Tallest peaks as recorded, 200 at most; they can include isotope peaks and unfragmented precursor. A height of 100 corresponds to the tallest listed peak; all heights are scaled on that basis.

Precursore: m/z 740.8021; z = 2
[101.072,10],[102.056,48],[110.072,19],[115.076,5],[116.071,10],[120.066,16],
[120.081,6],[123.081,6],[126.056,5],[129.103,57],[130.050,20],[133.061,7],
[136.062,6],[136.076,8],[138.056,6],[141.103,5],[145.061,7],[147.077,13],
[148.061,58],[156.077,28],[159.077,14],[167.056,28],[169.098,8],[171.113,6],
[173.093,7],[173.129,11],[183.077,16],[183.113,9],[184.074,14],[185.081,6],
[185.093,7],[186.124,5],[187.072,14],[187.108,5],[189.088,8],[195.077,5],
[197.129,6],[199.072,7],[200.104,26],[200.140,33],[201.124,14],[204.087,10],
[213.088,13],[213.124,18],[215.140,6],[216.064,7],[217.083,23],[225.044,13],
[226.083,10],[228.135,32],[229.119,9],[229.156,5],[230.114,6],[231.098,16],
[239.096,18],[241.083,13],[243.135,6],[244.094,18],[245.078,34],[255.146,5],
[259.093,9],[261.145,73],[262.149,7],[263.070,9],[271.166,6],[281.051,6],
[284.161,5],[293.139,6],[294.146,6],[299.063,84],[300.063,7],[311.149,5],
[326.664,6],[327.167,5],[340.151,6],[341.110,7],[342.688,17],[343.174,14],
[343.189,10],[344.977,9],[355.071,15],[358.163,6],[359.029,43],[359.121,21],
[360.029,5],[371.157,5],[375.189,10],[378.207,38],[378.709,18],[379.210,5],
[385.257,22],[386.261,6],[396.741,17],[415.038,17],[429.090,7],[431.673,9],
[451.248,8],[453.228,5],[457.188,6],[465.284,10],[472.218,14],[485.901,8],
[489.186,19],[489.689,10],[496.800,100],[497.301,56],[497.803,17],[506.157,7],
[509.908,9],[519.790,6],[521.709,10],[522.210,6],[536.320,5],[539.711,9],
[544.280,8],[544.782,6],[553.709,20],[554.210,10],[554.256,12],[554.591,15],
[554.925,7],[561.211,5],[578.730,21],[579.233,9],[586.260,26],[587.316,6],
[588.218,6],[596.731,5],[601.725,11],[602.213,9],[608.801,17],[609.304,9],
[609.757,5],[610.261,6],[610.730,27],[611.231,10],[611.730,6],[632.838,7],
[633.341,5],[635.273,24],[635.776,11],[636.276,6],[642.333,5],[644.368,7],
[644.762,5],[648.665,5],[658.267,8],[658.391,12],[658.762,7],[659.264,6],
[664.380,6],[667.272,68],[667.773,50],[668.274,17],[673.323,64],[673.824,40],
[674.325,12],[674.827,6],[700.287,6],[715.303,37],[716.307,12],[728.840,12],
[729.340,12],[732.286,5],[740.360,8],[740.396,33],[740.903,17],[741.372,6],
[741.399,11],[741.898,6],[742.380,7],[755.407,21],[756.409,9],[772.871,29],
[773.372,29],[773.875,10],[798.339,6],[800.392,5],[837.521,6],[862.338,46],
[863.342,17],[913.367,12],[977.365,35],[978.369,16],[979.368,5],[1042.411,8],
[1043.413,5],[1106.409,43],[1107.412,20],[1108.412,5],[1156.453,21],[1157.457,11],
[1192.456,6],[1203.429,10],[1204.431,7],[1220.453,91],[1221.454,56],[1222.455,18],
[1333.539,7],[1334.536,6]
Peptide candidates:
1. DARENEM[Oxidation]DENLE	0.99
PTMs: oxidation on M7; Precursor error: +7.6 ppm; Explained intensity: 37%; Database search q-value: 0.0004; Order not fixed by the main ion series: D1-A2
Peaks accounted for: b10 at 1220.45; y2 at 261.15; b11^2 at 667.27; y1 at 148.06; b10 M+1 at 1221.45; b11^2 M+1 at 667.77; imm. E at 102.06; b7 at 862.34; b9 at 1106.41; b6 at 715.30; b8 at 977.37; b10^2 at 610.73; b5 at 586.26; internal-DEN at 359.12; b10-CH4SO at 1156.45; b9 M+1 at 1107.41; b9^2 at 553.71; y1-H2O at 130.05; b8^2 at 489.19; b10 M+2 at 1222.46; b11^2 M+2 at 668.27; b7 M+1 at 863.34; b8 M+1 at 978.37; b4 at 472.22; b3 at 343.17; b2 at 187.07; a2 at 159.08; b6 M+1 at 716.31; b8-CH4SO at 913.37; b10-CH4SO M+1 at 1157.46; b10-H2O^2 at 601.73; b9^2 M+1 at 554.21; b10^2 M+1 at 611.23; b10-NH3 at 1203.43; y3 at 375.19; b8^2 M+1 at 489.69; b7^2 at 431.67; b10-NH3^2 at 602.21; b9-CH4SO at 1042.41; b11-H2O^2 at 658.27; b11 at 1333.54; internal-NEM[Oxidation]D at 506.16; internal-DEN-H2O at 341.11; b11-H2O^2 M+1 at 658.76; y2 M+1 at 262.15; b10-NH3 M+1 at 1204.43; a10 at 1192.46; y3-NH3 at 358.16; b7-CH4SO at 798.34; b11 M+1 at 1334.54; b10^2 M+2 at 611.73; y2-H2O at 243.14; b11-H2O^2 M+2 at 659.26; b9-CH4SO M+1 at 1043.41; b9 M+2 at 1108.41; parent-NH3^2 at 732.29; b8 M+2 at 979.37

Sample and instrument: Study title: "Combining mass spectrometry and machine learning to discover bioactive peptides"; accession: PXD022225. This sample is of Mus musculus origin. Was there a digestion step? No, the peptides were measured without protease treatment. Spectra were acquired by HCD fragmentation.